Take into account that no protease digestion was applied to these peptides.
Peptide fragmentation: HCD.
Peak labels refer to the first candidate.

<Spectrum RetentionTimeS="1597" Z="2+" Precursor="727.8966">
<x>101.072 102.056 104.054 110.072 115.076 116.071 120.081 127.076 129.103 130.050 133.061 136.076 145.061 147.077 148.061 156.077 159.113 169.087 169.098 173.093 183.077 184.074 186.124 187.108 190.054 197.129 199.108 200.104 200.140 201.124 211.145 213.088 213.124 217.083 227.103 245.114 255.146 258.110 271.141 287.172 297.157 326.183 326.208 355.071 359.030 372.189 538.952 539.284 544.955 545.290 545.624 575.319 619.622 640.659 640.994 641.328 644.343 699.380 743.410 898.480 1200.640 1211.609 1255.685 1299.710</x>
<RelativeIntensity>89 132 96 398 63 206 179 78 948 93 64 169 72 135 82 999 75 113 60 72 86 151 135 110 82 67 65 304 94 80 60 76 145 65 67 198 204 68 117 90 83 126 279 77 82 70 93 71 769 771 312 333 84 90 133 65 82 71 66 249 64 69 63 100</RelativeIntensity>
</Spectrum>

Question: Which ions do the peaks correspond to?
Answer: 156.077 y1; 255.146 y2; 326.183 y3; 898.480 y8; 1255.685 y12; 200.104 b2; 271.141 b3; 372.189 b4; 1200.640 b12; 1299.710 b13; 183.077 b2-17; 287.172 internal TGK; 297.157 internal PAQ; 644.343 internal PAQYIA; 101.072 imm. Q; 110.072 imm. H; 136.076 imm. Y

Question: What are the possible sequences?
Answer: AQATGKPAQYIAVH [99%]

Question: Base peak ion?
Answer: The peak at m/z 156.077 is assigned to y1, which represents the last residue (H), charge 1+.

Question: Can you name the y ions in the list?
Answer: y1, y2, y3, y8 and y12.

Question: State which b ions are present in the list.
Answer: b2, b3, b4, b12 and b13.

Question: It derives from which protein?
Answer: Macrophage migration inhibitory factor (Mif, P34884), residues 28 to 41.